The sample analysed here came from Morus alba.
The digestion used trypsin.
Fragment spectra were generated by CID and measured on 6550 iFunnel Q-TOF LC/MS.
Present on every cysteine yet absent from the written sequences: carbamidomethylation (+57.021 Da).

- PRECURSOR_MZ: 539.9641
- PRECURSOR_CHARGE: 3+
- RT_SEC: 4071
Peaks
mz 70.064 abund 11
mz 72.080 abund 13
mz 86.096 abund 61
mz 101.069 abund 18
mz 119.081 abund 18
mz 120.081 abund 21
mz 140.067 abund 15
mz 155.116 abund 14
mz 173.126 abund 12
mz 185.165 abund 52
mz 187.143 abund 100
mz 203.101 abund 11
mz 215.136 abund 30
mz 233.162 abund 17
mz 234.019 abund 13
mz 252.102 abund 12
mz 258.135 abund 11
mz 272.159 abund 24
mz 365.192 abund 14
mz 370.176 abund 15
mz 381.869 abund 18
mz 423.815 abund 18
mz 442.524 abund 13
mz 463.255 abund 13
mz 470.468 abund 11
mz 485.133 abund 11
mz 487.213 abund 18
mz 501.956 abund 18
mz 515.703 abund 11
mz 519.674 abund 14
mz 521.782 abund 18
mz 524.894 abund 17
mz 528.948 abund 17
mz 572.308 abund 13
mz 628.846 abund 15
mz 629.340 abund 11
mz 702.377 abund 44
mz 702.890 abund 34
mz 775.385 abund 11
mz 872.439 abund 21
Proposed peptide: TIFITGLPEDVKER
Chance of being right: 0.90
Modified residues: none | Formula: C73H120N18O23 | Monoisotopic mass: 1616.8774 Da | Precursor mass error: -4.3 ppm | Share of listed intensity explained: 46% | Cleavages seen: 6 of 13 | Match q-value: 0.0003 | Protein match: RNA-binding protein with multiple splicing 2 (L484_004984, W9SH25) | Measured neutral mass: 1616.870 Da
Marked peaks:
y6: 775.385
y7: 872.439
y9(2+): 521.782
y10(2+): 572.308
y11(2+): 628.846
y12(2+): 702.377
b2: 215.136
a2: 187.143
internal ITG: 272.159
imm. P: 70.064
imm. V: 72.080
imm. L/I: 86.096
imm. F: 120.081